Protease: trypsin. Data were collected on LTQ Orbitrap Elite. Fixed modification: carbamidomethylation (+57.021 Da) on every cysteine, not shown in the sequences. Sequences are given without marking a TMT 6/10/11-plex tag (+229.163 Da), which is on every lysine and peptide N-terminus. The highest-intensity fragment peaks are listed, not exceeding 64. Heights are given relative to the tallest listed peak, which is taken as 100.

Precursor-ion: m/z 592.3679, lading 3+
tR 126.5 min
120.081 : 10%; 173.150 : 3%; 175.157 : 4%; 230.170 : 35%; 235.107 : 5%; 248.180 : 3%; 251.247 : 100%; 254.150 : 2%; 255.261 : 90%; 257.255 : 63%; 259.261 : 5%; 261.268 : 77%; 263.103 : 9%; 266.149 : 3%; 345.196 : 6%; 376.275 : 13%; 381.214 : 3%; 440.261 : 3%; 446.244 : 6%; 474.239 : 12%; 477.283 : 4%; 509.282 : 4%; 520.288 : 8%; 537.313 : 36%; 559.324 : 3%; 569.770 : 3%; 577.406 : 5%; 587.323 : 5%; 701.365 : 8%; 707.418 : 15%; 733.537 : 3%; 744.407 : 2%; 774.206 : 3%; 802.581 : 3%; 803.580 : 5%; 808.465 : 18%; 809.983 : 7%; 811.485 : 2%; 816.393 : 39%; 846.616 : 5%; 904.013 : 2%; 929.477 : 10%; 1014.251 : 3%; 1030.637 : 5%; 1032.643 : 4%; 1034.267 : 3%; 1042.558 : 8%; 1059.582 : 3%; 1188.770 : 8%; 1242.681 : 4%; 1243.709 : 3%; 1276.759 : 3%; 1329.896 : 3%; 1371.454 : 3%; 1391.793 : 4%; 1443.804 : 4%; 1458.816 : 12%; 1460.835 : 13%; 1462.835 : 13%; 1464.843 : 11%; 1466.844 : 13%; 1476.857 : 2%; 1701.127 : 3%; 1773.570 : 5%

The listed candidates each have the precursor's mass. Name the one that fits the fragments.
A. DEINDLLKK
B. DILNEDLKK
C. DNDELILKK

The answer is DEINDLLKK, option A. Matches (b and y ions) = 11 for A, 6 for B and 7 for C.

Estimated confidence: secure
Annotation: 230.17 [cleaved tag] | 345.20 [b1+] | 376.28 [y1+] | 446.24 [a2+] | 474.24 [b2+] | 559.32 [a3+] | 587.32 [b3+] | 701.37 [b4+] | 733.54 [y2+] | 816.39 [b5+] | 846.62 [y3+] | 929.48 [b6+] | 1042.56 [b7+] | 1188.77 [y6+]